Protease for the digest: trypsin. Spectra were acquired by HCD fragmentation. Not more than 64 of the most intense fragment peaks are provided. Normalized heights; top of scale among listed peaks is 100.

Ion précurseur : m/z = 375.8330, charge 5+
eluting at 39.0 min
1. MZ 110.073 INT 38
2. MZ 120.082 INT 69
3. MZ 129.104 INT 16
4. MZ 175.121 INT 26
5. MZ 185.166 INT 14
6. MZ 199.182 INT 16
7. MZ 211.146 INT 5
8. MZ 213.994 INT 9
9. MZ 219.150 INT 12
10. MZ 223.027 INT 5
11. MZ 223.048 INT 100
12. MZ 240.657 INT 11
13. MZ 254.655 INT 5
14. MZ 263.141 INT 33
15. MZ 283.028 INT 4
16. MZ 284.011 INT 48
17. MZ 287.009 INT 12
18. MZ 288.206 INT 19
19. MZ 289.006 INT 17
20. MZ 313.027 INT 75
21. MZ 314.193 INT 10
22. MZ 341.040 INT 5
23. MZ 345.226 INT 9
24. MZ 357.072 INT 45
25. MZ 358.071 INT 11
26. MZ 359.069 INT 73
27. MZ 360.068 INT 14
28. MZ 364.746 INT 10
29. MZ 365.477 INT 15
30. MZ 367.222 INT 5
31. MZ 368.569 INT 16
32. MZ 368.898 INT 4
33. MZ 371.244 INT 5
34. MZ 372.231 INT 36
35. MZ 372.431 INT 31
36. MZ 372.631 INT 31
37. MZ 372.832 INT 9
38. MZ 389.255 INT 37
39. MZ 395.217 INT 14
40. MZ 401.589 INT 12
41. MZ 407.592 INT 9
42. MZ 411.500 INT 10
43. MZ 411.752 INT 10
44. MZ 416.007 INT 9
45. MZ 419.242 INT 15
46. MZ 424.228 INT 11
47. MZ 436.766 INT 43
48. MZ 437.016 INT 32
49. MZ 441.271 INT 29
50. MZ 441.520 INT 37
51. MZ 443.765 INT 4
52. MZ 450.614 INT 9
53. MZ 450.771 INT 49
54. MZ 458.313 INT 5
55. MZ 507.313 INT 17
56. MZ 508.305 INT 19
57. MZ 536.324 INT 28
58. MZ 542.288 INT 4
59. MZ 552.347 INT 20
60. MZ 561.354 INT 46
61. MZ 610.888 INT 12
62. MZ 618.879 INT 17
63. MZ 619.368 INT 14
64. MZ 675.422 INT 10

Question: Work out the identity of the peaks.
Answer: y1 +R = 175.12, y2 +L = 288.21, y3 +T = 389.26, y10++ = 561.35, y11++ +V = 610.89, y11+++ = 407.59, b3 +LTR = 371.24, b4 +H = 508.31, b4++ = 254.66, b12++ = 675.42, b12+++ = 450.61, y10-H2O++ = 552.35, p-H2O^5 = 372.23, p-NH3^5 = 372.43, internal TRH = 395.22, internal TRHF = 542.29, imm(H) = 110.07, imm(F) = 120.08, p-NH3^5 isotope = 372.63, p-NH3^5 2nd isotope = 372.83

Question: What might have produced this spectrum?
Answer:
- LTRHFVGLRVLGHTLR: 0.99

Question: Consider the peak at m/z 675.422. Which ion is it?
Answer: The identity of the m/z 675.422 peak is b12++: the first 12 residues (LTRHFVGLRVLG), charge 2+.